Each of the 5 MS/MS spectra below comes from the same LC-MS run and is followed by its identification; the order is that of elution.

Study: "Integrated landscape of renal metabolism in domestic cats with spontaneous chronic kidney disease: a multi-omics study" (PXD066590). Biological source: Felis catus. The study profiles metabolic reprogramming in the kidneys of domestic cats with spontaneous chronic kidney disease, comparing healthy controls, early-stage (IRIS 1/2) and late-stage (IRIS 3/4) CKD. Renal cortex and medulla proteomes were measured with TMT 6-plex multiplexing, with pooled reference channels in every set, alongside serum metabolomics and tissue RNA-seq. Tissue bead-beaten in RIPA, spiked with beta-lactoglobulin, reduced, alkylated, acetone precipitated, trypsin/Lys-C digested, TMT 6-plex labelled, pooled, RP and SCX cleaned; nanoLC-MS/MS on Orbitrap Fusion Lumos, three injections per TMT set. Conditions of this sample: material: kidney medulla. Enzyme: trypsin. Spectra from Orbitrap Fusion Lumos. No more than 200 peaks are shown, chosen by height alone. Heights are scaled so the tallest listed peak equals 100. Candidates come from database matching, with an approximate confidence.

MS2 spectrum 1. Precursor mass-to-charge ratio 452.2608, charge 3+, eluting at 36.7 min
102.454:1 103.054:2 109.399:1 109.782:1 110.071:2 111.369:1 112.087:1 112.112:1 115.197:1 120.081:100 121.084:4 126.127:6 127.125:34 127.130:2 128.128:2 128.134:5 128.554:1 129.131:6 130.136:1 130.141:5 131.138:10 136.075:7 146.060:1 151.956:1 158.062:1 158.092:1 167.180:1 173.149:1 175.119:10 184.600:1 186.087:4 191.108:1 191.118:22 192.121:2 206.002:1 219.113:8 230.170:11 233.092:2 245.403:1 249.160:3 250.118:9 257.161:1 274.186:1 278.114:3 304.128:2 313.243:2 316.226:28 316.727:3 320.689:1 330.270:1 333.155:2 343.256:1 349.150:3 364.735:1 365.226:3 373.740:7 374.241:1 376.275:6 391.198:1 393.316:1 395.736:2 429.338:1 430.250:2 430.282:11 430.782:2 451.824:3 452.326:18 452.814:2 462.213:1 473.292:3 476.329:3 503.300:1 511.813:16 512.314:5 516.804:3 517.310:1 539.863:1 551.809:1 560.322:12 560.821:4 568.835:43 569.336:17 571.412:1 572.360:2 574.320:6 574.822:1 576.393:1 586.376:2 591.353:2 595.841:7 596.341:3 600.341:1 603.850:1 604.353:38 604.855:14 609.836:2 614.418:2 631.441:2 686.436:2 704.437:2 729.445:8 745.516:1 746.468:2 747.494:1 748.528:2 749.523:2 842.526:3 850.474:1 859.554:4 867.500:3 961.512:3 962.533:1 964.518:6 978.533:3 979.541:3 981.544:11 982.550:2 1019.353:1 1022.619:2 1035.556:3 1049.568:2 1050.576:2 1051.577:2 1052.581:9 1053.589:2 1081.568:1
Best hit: FANYIDK[TMT6plex]VR
Confidence in the match: secure
Alternative assignments: nothing close
Theoretical neutral mass: 1353.7608 Da | Explained intensity: 77% | Order not fixed by the main ion series: none
Assigned peaks:
immonium R-NH3: 112.087
immonium F: 120.081
immonium F iso1: 121.084
reporter: 126.127
reporter: 127.125
reporter: 127.130
reporter: 128.128
reporter: 128.134
reporter: 129.131
reporter: 130.136
reporter: 130.141
reporter: 131.138
immonium Y: 136.075
y(1)-NH3: 158.092
y(1): 175.119
internal AN: 186.087
a(2): 191.118
a(2) iso1: 192.121
b(2): 219.113
cleaved tag: 230.170
internal NY-CO: 250.118
y(2)-NH3: 257.161
y(2): 274.186
internal NY: 278.114
y(3)++: 316.226
y(3)++ iso1: 316.727
b(3): 333.155
internal ANY: 349.150
y(4)-H2O++: 364.735
y(4)-NH3++: 365.226
y(4)++: 373.740
y(4)++ iso1: 374.241
internal NYI: 391.198
y(5)++: 430.282
y(5)++ iso1: 430.782
internal DK[TMT6plex]: 473.292
y(6)-NH3++: 503.300
y(6)++: 511.813
y(6)++ iso1: 512.314
y(7)-NH3++: 560.322
y(7)-NH3++ iso1: 560.821
y(7)++: 568.835
y(7)++ iso1: 569.336
internal DK[TMT6plex]V: 572.360
internal IDK[TMT6plex]: 586.376
y(8)-NH3++: 595.841
y(8)-NH3++ iso1: 596.341
y(8)++: 604.353
y(8)++ iso1: 604.855
y(3)-NH3: 614.418
y(3): 631.441
y(4)-NH3: 729.445
y(4): 746.468
y(5)-NH3: 842.526
y(5): 859.554
y(6): 1022.619

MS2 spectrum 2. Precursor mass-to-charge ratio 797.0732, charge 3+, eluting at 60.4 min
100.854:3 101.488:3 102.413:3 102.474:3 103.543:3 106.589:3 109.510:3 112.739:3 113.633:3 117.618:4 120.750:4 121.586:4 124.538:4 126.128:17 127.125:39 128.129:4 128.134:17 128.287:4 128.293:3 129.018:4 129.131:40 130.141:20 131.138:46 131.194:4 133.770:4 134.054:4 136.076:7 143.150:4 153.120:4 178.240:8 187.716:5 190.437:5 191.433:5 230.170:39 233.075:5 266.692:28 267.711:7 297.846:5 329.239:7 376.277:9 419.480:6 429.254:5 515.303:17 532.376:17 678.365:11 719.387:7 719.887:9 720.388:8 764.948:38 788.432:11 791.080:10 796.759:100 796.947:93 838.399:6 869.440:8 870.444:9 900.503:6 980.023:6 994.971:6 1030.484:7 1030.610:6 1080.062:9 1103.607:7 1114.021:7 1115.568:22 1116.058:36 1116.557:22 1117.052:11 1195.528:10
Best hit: [TMT6plex]-VADYC[Carbamidomethyl]ENNYIQAADK[TMT6plex]R at M+1
Confidence in the match: secure
Alternative assignments: nothing close
Theoretical neutral mass: 2387.1945 Da | Explained intensity: 39% | Order not fixed by the main ion series: E6-N8, I10-D14, K15-R16
Assigned peaks:
reporter: 126.128
reporter: 127.125
reporter: 128.129
reporter: 128.134
reporter: 129.131
reporter: 130.141
reporter: 131.138
immonium Y: 136.076
cleaved tag: 230.170
y(2)++: 266.692
b(1): 329.239
b(3): 515.303
y(2): 532.376
b(4): 678.365
b(5): 838.399
y(6)-NH3: 900.503
y(14)++: 994.971
y(15)++: 1030.484
y(7): 1030.610
b(8): 1195.528

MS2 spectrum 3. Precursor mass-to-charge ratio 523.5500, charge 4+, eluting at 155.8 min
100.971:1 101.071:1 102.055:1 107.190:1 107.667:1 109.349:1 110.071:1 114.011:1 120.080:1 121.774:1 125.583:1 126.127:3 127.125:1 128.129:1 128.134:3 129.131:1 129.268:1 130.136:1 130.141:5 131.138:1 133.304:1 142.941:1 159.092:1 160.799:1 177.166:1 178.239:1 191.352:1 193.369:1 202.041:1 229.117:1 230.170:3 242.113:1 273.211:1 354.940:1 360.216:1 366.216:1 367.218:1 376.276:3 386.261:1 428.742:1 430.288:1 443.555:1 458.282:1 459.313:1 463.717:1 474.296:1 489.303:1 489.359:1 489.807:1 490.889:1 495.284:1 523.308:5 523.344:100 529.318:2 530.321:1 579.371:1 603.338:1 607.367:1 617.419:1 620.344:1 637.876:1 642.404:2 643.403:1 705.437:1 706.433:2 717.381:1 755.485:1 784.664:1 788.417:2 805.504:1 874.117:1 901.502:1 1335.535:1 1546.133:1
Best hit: [TMT6plex]-MIENAILDLC[Carbamidomethyl]AQLK[TMT6plex] at M+1
Confidence in the match: secure
Alternative assignments: nothing close
Theoretical neutral mass: 2089.1681 Da | Explained intensity: 17% | Order not fixed by the main ion series: M1-I2, L7-A11
Assigned peaks:
immonium Q: 101.071
immonium E: 102.055
reporter: 126.127
reporter: 127.125
reporter: 128.129
reporter: 128.134
reporter: 129.131
reporter: 130.136
reporter: 130.141
reporter: 131.138
cleaved tag: 230.170
y(1): 376.276
b(2): 474.296
y(2): 489.359
b(3): 603.338
y(3): 617.419
b(4): 717.381
b(5): 788.417
b(6): 901.502

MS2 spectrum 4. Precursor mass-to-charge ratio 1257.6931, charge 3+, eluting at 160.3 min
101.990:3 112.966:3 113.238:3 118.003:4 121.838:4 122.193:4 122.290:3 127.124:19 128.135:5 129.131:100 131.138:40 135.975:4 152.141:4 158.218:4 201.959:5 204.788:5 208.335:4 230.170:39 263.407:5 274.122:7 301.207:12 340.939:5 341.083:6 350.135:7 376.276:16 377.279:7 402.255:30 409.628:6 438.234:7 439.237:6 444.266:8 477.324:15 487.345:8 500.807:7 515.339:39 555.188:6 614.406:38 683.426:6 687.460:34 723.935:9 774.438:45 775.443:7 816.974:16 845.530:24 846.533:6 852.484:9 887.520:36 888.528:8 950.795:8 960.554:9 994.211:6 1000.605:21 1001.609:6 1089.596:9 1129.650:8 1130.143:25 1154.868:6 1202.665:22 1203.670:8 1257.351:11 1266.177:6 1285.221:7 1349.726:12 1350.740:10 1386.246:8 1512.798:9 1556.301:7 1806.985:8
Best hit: [TMT6plex]-ATLVC[Carbamidomethyl]LISDFYPSGLTVAWK[TMT6plex]EDGTPITK[TMT6plex] at M+1
Confidence in the match: secure
Alternative assignments: nothing close
Theoretical neutral mass: 3769.0621 Da | Explained intensity: 80% | Order not fixed by the main ion series: S8-D9, P12-V17, G23-T24, P25-I26
Assigned peaks:
reporter: 127.124
reporter: 128.135
reporter: 129.131
reporter: 131.138
cleaved tag: 230.170
internal C[Carbamidomethyl]L: 274.122
b(1): 301.207
internal SDF: 350.135
y(1): 376.276
y(1) iso1: 377.279
b(2): 402.255
y(2): 477.324
a(3): 487.345
b(3): 515.339
b(4): 614.406
y(4): 687.460
y(9)++: 723.935
b(5): 774.438
b(5) iso1: 775.443
y(10)++: 816.974
y(6): 845.530
y(6) iso1: 846.533
y(11)++: 852.484
b(6): 887.520
b(6) iso1: 888.528
y(7): 960.554
b(7): 1000.605
b(7) iso1: 1001.609
y(8): 1089.596
y(17)++: 1129.650
y(17)++ iso1: 1130.143
b(9): 1202.665
b(9) iso1: 1203.670
b(10): 1349.726
b(10) iso1: 1350.740
b(11): 1512.798

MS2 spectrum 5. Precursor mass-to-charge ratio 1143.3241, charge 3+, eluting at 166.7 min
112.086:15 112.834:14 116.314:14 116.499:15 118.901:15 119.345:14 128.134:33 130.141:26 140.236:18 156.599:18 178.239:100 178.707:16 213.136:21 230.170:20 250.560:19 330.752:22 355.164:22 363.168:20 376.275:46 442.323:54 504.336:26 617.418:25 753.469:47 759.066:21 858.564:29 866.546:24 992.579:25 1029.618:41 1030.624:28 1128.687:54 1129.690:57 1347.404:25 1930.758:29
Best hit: [TMT6plex]-IVPVDIYVPGC[Carbamidomethyl]PPTAEALLYGILQLQK[TMT6plex] at M+2
Confidence in the match: probable
Alternative assignments: nothing close
Theoretical neutral mass: 3424.9450 Da | Explained intensity: 56% | Order not fixed by the main ion series: I1-V2, P3-D5, P9-C11, P12-I22, L23-Q24
Assigned peaks:
reporter: 128.134
reporter: 130.141
cleaved tag: 230.170
y(1): 376.275
b(2): 442.323
y(2): 504.336
y(3): 617.418
b(5): 753.469
y(5): 858.564
b(6): 866.546
y(16)++: 992.579
b(7): 1029.618
b(7) iso1: 1030.624
b(8): 1128.687
b(8) iso1: 1129.690